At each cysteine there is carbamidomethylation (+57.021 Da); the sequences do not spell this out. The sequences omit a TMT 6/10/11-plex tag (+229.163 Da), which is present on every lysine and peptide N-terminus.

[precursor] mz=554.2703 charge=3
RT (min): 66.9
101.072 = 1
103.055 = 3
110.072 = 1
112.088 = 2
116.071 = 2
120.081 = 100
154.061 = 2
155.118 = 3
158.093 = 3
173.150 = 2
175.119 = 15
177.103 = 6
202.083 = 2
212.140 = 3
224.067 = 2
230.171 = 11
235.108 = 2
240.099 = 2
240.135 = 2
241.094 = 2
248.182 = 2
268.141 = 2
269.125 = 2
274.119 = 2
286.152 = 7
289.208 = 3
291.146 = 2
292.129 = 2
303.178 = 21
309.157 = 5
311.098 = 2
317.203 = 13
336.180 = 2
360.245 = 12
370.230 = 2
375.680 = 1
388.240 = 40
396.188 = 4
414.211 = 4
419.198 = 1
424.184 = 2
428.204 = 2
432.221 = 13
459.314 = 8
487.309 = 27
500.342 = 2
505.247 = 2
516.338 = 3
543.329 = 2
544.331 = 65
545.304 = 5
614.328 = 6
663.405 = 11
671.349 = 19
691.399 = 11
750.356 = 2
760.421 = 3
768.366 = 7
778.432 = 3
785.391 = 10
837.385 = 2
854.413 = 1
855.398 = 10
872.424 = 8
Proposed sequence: SAVGFSNGS[+79.9663]LEQR [0.99]
Modifications: phosphorylation on S9 | Precursor mass error: +4.2 ppm | Backbone bonds with an ion: 10 of 12 | From protein: G-protein coupled receptor family C group 5 member B (Gprc5b, Q923Z0) | Species: Mus musculus | Stretches of unproven order: N7-S9
Ion assignments: 175.119 y1 | 303.178 y2 | 432.221 y3 | 545.304 y4 | 317.203 b1 | 388.240 b2 | 487.309 b3 | 544.331 b4 | 691.399 b5 | 778.432 b6 | 158.093 y1-NH3 | 286.152 y2-NH3 | 414.211 y3-H2O | 614.328 y5-H3PO4 | 671.349 y6-H3PO4 | 336.180 y6-H3PO4^2+ | 785.391 y7-H3PO4 | 872.424 y8-H3PO4 | 370.230 b2-H2O | 760.421 b6-H2O | 289.208 a1 | 360.245 a2 | 459.314 a3 | 516.338 a4 | 663.405 a5 | 202.083 internal SN | 235.108 internal FS | 274.119 internal GFS-H2O | 292.129 internal GFS | 101.072 imm. Q | 112.088 imm. R-NH3 | 120.081 imm. F | 230.171 tag ion

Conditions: Sample source (organism): Mus musculus. Experimental condition: method: TMT labelled, phosphopeptide enrichment, LC-MS/MS. Protein digestion was performed with trypsin. How were the ions fragmented? By HCD.